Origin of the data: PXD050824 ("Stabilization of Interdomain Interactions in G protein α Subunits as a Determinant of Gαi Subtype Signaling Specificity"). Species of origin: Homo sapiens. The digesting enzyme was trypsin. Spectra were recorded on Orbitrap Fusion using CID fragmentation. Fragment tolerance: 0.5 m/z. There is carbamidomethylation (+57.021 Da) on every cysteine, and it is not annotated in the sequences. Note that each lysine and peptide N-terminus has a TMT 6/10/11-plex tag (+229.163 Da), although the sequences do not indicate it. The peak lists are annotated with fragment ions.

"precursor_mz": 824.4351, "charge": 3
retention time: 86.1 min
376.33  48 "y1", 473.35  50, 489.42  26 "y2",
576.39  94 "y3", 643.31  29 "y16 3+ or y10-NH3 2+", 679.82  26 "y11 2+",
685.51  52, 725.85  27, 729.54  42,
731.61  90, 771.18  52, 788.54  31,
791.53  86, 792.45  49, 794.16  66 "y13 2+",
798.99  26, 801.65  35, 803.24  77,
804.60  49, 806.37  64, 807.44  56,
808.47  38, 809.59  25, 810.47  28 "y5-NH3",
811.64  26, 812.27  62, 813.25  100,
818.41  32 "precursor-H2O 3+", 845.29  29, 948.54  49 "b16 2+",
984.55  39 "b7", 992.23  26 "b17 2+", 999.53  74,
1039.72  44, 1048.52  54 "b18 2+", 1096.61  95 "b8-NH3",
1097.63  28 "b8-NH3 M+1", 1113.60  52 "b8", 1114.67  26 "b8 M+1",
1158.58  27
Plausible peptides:
- LSNNLNVEGGSSENNHSIK 90%
Modifications: only the fixed ones
Calculated mass: 2470.2818 Da
Intensity explained: 37%
Bonds covered: 6 of 18